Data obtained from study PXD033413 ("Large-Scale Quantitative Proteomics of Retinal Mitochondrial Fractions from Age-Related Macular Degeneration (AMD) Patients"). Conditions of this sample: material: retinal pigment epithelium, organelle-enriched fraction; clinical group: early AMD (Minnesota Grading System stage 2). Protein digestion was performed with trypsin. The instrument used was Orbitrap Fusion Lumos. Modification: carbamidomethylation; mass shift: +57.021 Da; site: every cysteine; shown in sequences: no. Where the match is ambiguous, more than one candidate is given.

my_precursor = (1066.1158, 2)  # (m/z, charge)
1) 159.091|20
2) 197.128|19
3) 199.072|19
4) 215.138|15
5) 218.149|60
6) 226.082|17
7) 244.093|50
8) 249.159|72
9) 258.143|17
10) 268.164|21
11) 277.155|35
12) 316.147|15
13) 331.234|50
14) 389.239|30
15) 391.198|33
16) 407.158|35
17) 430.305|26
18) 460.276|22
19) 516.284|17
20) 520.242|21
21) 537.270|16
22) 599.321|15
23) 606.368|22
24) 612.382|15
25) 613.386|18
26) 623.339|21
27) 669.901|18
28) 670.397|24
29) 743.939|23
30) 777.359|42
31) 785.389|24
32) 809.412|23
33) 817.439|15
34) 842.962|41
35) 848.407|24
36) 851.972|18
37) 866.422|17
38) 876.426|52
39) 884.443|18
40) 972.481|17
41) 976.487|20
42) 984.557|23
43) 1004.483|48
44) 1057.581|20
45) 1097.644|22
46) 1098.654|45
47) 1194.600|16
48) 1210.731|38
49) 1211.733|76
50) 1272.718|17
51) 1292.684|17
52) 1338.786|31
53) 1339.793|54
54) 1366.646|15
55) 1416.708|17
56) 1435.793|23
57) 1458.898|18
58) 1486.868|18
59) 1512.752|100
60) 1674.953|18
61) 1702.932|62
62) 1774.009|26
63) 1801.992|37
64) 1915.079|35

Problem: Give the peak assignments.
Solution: {"y2+ +AK": 218.149, "y3+ +L": 331.234, "y4+ +V": 430.305, "b2+ +LT": 215.138, "b6+": 612.382, "b9+ +PQF": 984.557, "b10+ +L": 1097.644, "b11+ +L": 1210.731, "b12+ +Q": 1338.786, "b12++": 669.901, "b2-H2O+": 197.128, "b3-H2O+": 268.164, "b15-NH3++": 842.962, "SEV internal": 316.147, "b12++ M+1": 670.397}

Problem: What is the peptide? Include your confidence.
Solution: LTALGRPQFLLQFSEVLAK, probability 0.99

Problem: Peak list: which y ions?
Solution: y2, y3 and y4.